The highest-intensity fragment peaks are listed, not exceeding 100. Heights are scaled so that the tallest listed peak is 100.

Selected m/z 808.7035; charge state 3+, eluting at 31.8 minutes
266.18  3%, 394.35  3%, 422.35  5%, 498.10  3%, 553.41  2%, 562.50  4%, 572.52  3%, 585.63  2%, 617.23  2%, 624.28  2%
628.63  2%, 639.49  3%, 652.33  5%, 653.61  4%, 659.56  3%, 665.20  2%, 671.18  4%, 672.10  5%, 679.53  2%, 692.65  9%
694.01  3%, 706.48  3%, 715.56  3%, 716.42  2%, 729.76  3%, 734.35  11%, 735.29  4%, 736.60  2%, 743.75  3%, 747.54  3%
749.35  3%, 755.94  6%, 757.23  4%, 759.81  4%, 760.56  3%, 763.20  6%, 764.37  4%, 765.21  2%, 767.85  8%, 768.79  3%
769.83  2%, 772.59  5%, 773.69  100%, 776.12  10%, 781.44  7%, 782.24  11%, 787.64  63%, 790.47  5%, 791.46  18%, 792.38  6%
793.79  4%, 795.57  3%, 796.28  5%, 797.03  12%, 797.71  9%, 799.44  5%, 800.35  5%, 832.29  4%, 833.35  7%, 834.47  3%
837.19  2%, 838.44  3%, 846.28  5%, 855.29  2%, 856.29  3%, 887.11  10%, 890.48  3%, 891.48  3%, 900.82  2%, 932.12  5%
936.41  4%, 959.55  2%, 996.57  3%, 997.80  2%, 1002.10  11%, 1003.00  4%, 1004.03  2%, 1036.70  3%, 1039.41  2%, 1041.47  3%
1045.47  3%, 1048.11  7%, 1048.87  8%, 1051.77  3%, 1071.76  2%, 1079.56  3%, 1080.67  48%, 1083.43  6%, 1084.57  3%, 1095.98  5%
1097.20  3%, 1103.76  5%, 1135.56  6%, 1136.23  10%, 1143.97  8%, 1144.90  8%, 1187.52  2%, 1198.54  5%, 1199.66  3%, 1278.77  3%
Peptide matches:
- HQGVMVGM(ox)GQK(cam)DSYVGDEAQSK (0.80)
- HQGVMVGM(ox)GQKD(cam)SYVGDEAQSK (0.10)
- something else (0.10)
The site of the modification is ambiguous.
Measured neutral mass: 2423.089 Da
Fragment matches for the first candidate: [(266.18, "b2"), (652.33, "b6"), (692.65, "y12++"), (734.35, "y7"), (735.29, "y7 isotope"), (776.12, "y14-H2O++ or y14-NH3++"), (787.64, "b14-H2O++"), (833.35, "y8"), (834.47, "y8 isotope"), (856.29, "b8"), (887.11, "y16++"), (1002.10, "y18++"), (1041.47, "b10"), (1083.43, "y10"), (1084.57, "y10 isotope"), (1143.97, "y21++"), (1198.54, "y11"), (1199.66, "y11 isotope")]

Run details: The sample was obtained from Mus musculus. Digestion was done with trypsin. The mass spectrometer used was LTQ Orbitrap Elite, with CID as the fragmentation method. Expect fragment mass errors of up to 0.5 m/z.